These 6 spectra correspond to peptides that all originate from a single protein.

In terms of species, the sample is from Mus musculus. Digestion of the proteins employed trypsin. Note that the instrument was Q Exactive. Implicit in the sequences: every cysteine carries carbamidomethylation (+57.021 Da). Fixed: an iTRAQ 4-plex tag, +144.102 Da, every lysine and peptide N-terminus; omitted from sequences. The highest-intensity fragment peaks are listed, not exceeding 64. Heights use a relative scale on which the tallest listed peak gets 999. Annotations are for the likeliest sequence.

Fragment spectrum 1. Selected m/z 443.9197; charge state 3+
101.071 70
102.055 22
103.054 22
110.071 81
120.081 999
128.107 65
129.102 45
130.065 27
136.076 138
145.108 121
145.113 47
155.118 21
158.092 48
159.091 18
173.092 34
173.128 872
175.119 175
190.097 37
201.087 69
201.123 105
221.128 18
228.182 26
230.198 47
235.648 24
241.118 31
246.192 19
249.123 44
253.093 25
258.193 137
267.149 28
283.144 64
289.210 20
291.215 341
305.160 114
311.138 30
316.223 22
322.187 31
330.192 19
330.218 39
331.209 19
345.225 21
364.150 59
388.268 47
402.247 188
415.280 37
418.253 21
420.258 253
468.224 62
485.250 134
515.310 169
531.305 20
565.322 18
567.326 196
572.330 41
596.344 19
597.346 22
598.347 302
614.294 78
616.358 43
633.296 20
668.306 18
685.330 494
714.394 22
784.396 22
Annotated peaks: [(291.215, "y1 +K"), (420.258, "y2 +E"), (567.326, "y3 +F"), (714.394, "y4 +F"), (258.193, "b1 +L"), (515.310, "b3 +WA"), (616.358, "b4 +T"), (402.247, "y2-H2O"), (598.347, "b4-H2O"), (230.198, "a1"), (173.092, "internal AT"), (221.128, "internal TF-CO"), (249.123, "internal TF"), (102.055, "immonium E"), (120.081, "immonium F"), (159.091, "immonium W"), (145.108, "tag ion")]
Candidates, best first:
1. LWATFFEK [0.99]

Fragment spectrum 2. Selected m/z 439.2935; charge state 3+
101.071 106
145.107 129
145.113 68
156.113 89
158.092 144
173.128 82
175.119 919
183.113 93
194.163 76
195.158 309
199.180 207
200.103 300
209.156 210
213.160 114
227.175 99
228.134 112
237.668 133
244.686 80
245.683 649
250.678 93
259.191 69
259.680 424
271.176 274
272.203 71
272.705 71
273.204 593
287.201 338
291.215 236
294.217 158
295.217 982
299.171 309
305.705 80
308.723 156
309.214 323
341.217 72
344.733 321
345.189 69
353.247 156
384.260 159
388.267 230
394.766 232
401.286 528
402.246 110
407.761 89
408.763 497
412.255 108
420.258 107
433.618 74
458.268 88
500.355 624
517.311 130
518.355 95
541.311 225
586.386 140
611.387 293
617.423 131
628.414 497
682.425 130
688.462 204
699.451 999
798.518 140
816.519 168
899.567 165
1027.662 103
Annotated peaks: [(175.119, "y1 +R"), (401.286, "y3 +LI"), (500.355, "y4 +V"), (250.678, "y4++"), (628.414, "y5 +Q"), (699.451, "y6 +A"), (798.518, "y7 +V"), (899.567, "y8 +T"), (209.156, "b1++ +K"), (518.355, "b2 +T"), (259.680, "b2++"), (617.423, "b3 +V"), (309.214, "b3++"), (688.462, "b4 +A"), (344.733, "b4++"), (816.519, "b5 +Q"), (408.763, "b5++"), (158.092, "y1-NH3"), (271.176, "y2-NH3"), (384.260, "y3-NH3"), (611.387, "y5-NH3"), (682.425, "y6-NH3"), (433.618, "prec-NH3+++"), (199.180, "internal LI-CO"), (200.103, "internal AQ"), (213.160, "internal VL"), (227.175, "internal LI"), (228.134, "internal QV"), (299.171, "internal VAQ"), (341.217, "internal QVL"), (412.255, "internal AQVL"), (101.071, "immonium Q")]
Candidates, best first:
1. KTVAQVLIR [0.99]

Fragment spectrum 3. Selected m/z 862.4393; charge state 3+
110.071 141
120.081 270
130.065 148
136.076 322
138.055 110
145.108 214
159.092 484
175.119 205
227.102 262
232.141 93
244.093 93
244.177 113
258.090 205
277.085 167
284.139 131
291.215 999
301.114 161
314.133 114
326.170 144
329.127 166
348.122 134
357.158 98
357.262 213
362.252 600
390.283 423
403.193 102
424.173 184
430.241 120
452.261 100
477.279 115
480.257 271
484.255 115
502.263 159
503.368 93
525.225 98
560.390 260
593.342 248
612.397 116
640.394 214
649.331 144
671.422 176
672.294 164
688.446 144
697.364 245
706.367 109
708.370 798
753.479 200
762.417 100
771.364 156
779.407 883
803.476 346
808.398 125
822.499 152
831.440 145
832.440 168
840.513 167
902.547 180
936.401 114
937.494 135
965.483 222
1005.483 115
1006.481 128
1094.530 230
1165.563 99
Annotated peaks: [(291.215, "y1 +K"), (390.283, "y2 +V"), (503.368, "y3 +L"), (560.390, "y4 +G"), (688.446, "y5 +Q"), (803.476, "y6 +D"), (902.547, "y7 +V"), (232.141, "b1 +S"), (480.257, "b3 +TF"), (593.342, "b4 +L"), (708.370, "b5 +D"), (779.407, "b6 +A"), (965.483, "b7 +W"), (1094.530, "b8 +E"), (1165.563, "b9 +A"), (671.422, "y5-NH3"), (452.261, "a3"), (937.494, "a7"), (244.093, "internal DQ"), (277.085, "internal M(+15.99)E"), (301.114, "internal DQG"), (348.122, "internal EAM(+15.99)"), (120.081, "immonium F"), (159.092, "immonium W"), (145.108, "tag ion")]
Candidates, best first:
1. STFLDAWEAM(+15.99)EELVDQGLVK [0.99]

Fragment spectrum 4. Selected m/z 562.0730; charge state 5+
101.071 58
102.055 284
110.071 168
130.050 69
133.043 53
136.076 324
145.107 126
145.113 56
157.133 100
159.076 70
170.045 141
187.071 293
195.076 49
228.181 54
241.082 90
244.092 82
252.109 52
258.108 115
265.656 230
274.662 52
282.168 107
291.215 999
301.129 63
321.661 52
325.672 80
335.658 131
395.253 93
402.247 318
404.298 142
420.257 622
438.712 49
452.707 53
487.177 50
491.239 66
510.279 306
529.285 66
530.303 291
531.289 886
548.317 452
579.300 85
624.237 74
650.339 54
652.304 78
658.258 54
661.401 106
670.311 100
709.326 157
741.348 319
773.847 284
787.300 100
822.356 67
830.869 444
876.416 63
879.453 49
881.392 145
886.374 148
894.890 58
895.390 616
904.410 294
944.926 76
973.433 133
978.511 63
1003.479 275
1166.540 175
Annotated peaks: [(291.215, "y1 +K"), (420.257, "y2 +E"), (548.317, "y3 +Q"), (274.662, "y3++"), (661.401, "y4 +I"), (282.168, "b1 +H"), (395.253, "b2 +I"), (510.279, "b3 +D"), (670.311, "b4 +C"), (335.658, "b4++"), (741.348, "b5 +A"), (904.410, "b6 +Y"), (452.707, "b6++"), (1003.479, "b7 +V"), (1166.540, "b8 +Y"), (652.304, "b9++ +H"), (709.326, "b10++ +N"), (773.847, "b11++ +E"), (830.869, "b12++ +N"), (895.390, "b13++ +E"), (944.926, "b14++ +V"), (973.433, "b15++ +G"), (402.247, "y2-H2O"), (530.303, "y3-H2O"), (531.289, "y3-NH3"), (265.656, "y3-H2O++"), (822.356, "b12-NH3++"), (876.416, "a6"), (159.076, "internal GE-CO"), (187.071, "internal GE"), (244.092, "internal NE"), (252.109, "internal HN"), (258.108, "internal QE"), (301.129, "internal YH"), (487.177, "internal NENE"), (101.071, "immonium Q"), (102.055, "immonium E"), (110.071, "immonium H"), (133.043, "immonium C(cam)"), (136.076, "immonium Y")]
Candidates, best first:
1. HIDCAYVYHNENEVGEAIQEK [0.99]

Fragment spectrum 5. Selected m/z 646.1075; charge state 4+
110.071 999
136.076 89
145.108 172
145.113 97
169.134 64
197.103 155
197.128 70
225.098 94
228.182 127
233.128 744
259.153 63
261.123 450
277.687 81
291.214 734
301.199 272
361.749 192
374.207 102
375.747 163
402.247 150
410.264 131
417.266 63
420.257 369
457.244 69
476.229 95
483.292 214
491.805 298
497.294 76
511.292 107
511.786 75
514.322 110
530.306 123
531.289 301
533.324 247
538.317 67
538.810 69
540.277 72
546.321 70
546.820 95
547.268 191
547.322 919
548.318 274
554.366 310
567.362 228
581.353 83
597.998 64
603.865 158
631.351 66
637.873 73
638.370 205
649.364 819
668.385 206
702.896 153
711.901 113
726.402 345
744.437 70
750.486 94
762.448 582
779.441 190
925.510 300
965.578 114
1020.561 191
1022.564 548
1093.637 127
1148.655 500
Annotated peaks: [(291.214, "y1 +K"), (420.257, "y2 +E"), (548.318, "y3 +Q"), (649.364, "y4 +T"), (762.448, "y5 +L"), (925.510, "y6 +Y"), (1022.564, "y7 +P"), (511.786, "y7++"), (554.366, "b2 +HK"), (277.687, "b2++"), (750.486, "b4 +PV"), (375.747, "b4++"), (965.578, "b6 +TN"), (483.292, "b6++"), (1093.637, "b7 +Q"), (547.322, "b7++"), (603.865, "b8++ +I"), (668.385, "b9++ +E"), (711.901, "b10++ +S"), (402.247, "y2-H2O"), (530.306, "y3-H2O"), (531.289, "y3-NH3"), (631.351, "y4-H2O"), (744.437, "y5-H2O"), (417.266, "b5-H2O++"), (538.317, "b7-H2O++"), (538.810, "b7-NH3++"), (702.896, "b10-H2O++"), (169.134, "internal PV-CO"), (197.103, "internal SH-CO"), (197.128, "internal PV"), (225.098, "internal SH"), (233.128, "internal PY-CO"), (261.123, "internal PY"), (374.207, "internal PYL"), (457.244, "internal TNQI"), (540.277, "internal PVTNQ"), (110.071, "immonium H"), (136.076, "immonium Y"), (145.108, "tag ion")]
Candidates, best first:
1. HKPVTNQIESHPYLTQEK [0.99]

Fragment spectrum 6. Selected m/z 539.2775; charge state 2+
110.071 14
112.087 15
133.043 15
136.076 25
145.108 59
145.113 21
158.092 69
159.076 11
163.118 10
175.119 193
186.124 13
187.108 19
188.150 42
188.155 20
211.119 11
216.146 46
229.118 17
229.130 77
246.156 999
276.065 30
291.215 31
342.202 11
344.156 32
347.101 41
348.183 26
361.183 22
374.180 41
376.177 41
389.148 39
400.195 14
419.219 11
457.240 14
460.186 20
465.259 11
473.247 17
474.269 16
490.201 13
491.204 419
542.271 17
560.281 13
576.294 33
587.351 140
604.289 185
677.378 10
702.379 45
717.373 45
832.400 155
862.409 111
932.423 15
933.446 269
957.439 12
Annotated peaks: [(175.119, "y1 +R"), (246.156, "y2 +A"), (361.183, "y3 +D"), (474.269, "y4 +L"), (587.351, "y5 +L"), (702.379, "y6 +D"), (862.409, "y7 +C"), (216.146, "b1 +A"), (376.177, "b2 +C"), (491.204, "b3 +D"), (604.289, "b4 +L"), (717.373, "b5 +L"), (832.400, "b6 +D"), (158.092, "y1-NH3"), (229.130, "y2-NH3"), (344.156, "y3-NH3"), (457.240, "y4-NH3"), (188.150, "a1"), (348.183, "a2"), (576.294, "a4"), (229.118, "internal DL"), (276.065, "internal CD"), (342.202, "internal DLL"), (389.148, "internal CDL"), (112.087, "immonium R-NH3"), (133.043, "immonium C(cam)"), (145.108, "tag ion")]
Candidates, best first:
1. ACDLLDAR [0.99]

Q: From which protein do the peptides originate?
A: Aldo-keto reductase family 1 member B7 (Akr1b7, P21300).

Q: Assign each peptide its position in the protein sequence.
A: HIDCAYVYHNENEVGEAIQEK (42-62), LWATFFEK (79-86), STFLDAWEAMEELVDQGLVK (136-155), HKPVTNQIESHPYLTQEK (178-195), KTVAQVLIR (243-251), ACDLLDAR (298-305).

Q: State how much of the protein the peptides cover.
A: 27% (84 of 316 residues).